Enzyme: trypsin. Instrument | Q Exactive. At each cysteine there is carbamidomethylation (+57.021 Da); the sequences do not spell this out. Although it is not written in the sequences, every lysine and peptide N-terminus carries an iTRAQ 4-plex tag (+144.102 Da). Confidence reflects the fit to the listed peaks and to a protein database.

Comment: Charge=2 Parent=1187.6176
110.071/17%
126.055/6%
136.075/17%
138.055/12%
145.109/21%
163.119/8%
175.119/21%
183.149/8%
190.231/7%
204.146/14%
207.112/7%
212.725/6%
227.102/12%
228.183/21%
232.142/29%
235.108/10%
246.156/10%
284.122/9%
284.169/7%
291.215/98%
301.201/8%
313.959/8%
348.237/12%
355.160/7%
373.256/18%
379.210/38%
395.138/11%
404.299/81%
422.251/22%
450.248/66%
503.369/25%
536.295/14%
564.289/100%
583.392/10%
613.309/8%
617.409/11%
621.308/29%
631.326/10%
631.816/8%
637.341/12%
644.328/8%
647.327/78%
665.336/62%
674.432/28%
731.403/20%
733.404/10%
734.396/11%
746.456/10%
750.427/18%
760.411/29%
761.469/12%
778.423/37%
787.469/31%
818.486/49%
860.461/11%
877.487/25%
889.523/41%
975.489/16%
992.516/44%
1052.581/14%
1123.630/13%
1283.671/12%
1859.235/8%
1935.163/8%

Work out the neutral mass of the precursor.
Using (m/z − 1.00728) × 2, the mass is 2373.221 Da.

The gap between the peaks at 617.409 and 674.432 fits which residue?
Observed 57.023, residue mass 57.021, matched to glycine (G).

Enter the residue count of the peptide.
Peptide length = 20 residues.

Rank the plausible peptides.
SFANTLVDVCAYAGSGNVLK
Certainty: confident, 99%

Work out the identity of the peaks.
291.215 y1, 404.299 y2, 503.369 y3, 617.409 y4, 674.432 y5, 761.469 y6, 818.486 y7, 889.523 y8, 1052.581 y9, 1123.630 y10, 1283.671 y11, 232.142 b1, 379.210 b2, 450.248 b3, 564.289 b4, 665.336 b5, 778.423 b6, 877.487 b7, 992.516 b8, 647.327 b5-H2O, 760.411 b6-H2O, 860.461 b7-NH3, 975.489 b8-NH3, 204.146 a1, 422.251 a3, 536.295 a4, 637.341 a5, 750.427 a6, 207.112 internal AY-CO, 235.108 internal AY, 395.138 internal CAY, 136.075 immonium Y, 145.109 cleaved tag

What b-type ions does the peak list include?
b1, b2, b3, b4, b5, b6, b7 and b8.

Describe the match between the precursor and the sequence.
The calculated m/z equals 1187.6194; accordingly, the error equals -1.5 ppm.